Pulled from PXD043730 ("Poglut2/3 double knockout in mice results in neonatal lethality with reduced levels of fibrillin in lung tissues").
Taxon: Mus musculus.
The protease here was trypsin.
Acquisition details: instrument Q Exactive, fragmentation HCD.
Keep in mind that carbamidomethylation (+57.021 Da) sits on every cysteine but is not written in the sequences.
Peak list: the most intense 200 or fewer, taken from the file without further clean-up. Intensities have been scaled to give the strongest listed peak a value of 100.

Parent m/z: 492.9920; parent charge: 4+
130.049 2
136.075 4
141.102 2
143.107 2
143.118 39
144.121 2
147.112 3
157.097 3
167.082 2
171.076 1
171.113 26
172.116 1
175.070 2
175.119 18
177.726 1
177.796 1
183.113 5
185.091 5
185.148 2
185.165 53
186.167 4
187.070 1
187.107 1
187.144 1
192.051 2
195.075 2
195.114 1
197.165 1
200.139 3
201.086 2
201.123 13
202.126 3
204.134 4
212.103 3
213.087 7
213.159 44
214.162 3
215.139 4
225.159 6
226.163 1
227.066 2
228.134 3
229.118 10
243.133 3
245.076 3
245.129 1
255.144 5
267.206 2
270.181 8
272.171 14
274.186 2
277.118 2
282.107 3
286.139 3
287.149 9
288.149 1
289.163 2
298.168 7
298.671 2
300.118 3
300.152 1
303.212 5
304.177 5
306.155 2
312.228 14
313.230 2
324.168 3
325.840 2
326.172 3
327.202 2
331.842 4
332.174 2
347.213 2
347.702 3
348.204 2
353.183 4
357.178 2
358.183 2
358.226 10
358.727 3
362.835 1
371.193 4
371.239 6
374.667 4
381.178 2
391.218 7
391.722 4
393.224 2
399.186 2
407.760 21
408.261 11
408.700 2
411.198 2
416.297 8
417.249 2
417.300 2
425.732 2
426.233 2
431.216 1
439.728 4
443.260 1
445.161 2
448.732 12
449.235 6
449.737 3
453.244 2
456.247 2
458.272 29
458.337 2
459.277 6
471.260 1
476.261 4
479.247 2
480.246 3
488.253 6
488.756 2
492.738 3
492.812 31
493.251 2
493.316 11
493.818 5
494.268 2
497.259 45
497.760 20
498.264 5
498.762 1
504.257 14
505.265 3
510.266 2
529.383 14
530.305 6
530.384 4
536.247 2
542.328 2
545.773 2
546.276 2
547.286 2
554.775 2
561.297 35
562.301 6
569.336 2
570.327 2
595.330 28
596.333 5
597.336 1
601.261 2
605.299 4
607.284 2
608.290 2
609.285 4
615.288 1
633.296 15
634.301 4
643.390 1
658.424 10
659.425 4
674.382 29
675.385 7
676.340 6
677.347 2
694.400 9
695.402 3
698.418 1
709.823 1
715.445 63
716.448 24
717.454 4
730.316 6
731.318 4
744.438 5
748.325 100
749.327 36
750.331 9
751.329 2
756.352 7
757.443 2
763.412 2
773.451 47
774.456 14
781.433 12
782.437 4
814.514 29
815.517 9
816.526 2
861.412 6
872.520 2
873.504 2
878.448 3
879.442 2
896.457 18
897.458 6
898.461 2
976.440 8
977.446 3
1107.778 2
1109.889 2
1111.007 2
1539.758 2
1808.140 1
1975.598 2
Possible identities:
1. FRAEEDIDPN(deam)SVHSVPR, 99%
Mass error: +2.6 ppm | Bond coverage: 14 of 16 | Protein match: Fibulin-2 (Fbln2, P37889) | Location: 405-421 | Taxon: Mus musculus
Peak identities: y1 (175.119), y2-NH3 (255.144), y2 (272.171), int. PN(deam)S-H2O (282.107), b2-NH3 (287.149), y5-H2O++ (289.163), y5++ (298.168), y5++ isotope (298.671), int. PN(deam)S (300.118), b2 (304.177), int. SVH-H2O (306.155), int. SVH (324.168), int. IDP (326.172), y9+++ (331.842), y9+++ isotope (332.174), y6++ (347.702), y6++ isotope (348.204), y3 (371.239), b6++ (374.667), y7++ (391.218), y7++ isotope (391.722), int. PN(deam)SV (399.186), int. SVHS (411.198), y8-H2O++ (439.728), y8++ (448.732), y8++ isotope (449.235), y8++ 2nd isotope (449.737), y4 (458.272), y4 isotope (459.277), a4 (476.261), y9-H2O++ (488.253), y9-H2O++ isotope (488.756), y9++ (497.259), y9++ isotope (497.760), y9++ 2nd isotope (498.264), y9++ 3rd isotope (498.762), b4 (504.257), b4 isotope (505.265), int. PN(deam)SVH (536.247), y10-H2O++ (545.773), y10-H2O++ isotope (546.276), y10++ (554.775), y5 (595.330), y5 isotope (596.333), y5 2nd isotope (597.336), b5-H2O (615.288), b5 (633.296), b5 isotope (634.301), y6 (694.400), y6 isotope (695.402), b6-H2O (730.316), b6-H2O isotope (731.318), b6 (748.325), b6 isotope (749.327), b6 2nd isotope (750.331), b6 3rd isotope (751.329), y7 (781.433), y7 isotope (782.437), b7 (861.412), y8-H2O (878.448), y8 (896.457), y8 isotope (897.458), y8 2nd isotope (898.461), b8 (976.440), b8 isotope (977.446)